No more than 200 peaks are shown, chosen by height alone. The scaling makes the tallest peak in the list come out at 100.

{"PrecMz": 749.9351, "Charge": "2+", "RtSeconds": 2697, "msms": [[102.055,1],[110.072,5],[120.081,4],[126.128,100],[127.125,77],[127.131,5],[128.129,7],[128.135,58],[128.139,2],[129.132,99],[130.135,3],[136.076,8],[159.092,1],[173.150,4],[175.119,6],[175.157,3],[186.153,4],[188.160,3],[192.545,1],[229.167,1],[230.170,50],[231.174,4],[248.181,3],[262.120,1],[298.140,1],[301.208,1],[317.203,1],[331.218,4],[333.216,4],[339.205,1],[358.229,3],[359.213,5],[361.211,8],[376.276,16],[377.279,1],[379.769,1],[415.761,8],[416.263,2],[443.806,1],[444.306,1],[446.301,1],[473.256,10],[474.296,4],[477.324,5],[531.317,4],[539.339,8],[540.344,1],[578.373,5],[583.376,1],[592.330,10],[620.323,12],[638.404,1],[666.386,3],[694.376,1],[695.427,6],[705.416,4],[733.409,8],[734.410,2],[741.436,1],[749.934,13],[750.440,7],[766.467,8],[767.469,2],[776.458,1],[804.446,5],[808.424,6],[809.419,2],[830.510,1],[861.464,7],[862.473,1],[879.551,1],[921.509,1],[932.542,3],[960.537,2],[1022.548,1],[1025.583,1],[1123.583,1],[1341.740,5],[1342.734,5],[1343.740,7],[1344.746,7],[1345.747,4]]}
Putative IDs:
1. (tmt)-ENFIAGVYK(tmt) (prob. 0.99)
Chemical formula: C65[13C]8H113N13[15N]2O18; Monoisotopic mass: 1497.8597 Da; Mass error: -2.7 ppm; Share of listed intensity explained: 81%; Bond coverage: 8 of 8; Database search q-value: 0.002; Precursor neutral mass: 1497.856 Da; Order not shown by the fragments: none
Assignments: 102.06 Imm-E, 120.08 Imm-F, 126.13 reporter ion, 127.13 reporter ion, 127.13 reporter ion, 128.13 reporter ion, 128.14 reporter ion, 128.14 reporter ion, 129.13 reporter ion, 130.14 reporter ion, 136.08 Imm-Y, 230.17 intact tag, 231.17 intact tag iso1, 262.12 NF internal, 331.22 a1, 359.21 b1, 376.28 y1, 377.28 y1 iso1, 473.26 b2, 539.34 y2, 540.34 y2 iso1, 592.33 a3, 620.32 b3, 638.40 y3, 695.43 y4, 705.42 a4, 733.41 b4, 734.41 b4 iso1, 749.93 precursor^2, 750.44 precursor^2 iso1, 766.47 y5, 767.47 y5 iso1, 804.45 b5, 861.46 b6, 862.47 b6 iso1, 879.55 y6, 932.54 a7, 960.54 b7

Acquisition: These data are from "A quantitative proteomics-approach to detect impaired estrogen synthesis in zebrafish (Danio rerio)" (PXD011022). The biological material was derived from Danio rerio. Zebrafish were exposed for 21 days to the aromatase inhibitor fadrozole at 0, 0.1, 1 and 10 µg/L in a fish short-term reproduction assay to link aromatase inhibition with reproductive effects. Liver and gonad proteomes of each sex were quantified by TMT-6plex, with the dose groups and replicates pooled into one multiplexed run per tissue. Conditions of this sample: material: testis; time: 21 days exposure. Proteolysis was carried out with trypsin. Instrument | Q Exactive.